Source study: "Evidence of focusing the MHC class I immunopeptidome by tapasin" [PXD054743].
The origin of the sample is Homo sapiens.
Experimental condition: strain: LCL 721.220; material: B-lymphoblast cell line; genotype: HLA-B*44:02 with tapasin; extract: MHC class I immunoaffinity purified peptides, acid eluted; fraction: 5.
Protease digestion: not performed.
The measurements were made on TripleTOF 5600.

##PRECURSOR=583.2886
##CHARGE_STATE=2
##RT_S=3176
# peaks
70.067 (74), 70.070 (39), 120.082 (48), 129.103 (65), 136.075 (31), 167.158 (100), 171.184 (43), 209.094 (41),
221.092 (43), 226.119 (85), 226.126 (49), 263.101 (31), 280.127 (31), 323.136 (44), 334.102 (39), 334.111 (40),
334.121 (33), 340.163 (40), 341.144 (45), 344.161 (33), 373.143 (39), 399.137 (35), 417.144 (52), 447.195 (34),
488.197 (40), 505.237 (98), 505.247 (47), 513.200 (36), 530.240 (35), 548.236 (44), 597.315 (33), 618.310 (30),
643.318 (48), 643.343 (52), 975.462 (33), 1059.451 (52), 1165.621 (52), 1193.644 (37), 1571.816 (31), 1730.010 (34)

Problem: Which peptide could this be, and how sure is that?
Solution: GEM(+15.99)LTLPQNF
Confidence: 99%
Other contenders: none found

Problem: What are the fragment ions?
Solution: 280.13 y2 | 505.24 y4 | 334.11 b3 | 447.20 b4 | 548.24 b5 | 263.10 y2-NH3 | 643.32 b6-H2O | 340.16 PQN internal | 70.07 immonium P | 120.08 immonium F

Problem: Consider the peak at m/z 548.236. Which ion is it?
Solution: You are looking at b5 at m/z 548.236, which corresponds to the first 5 residues (GEMLT), charge 1+.

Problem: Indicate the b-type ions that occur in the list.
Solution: b3, b4 and b5.

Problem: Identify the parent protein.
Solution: Trafficking protein particle complex subunit 13 (TRAPPC13, A5PLN9), residues 62 to 71.

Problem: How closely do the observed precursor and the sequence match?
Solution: Expected m/z 583.2815; deviation +12.1 ppm.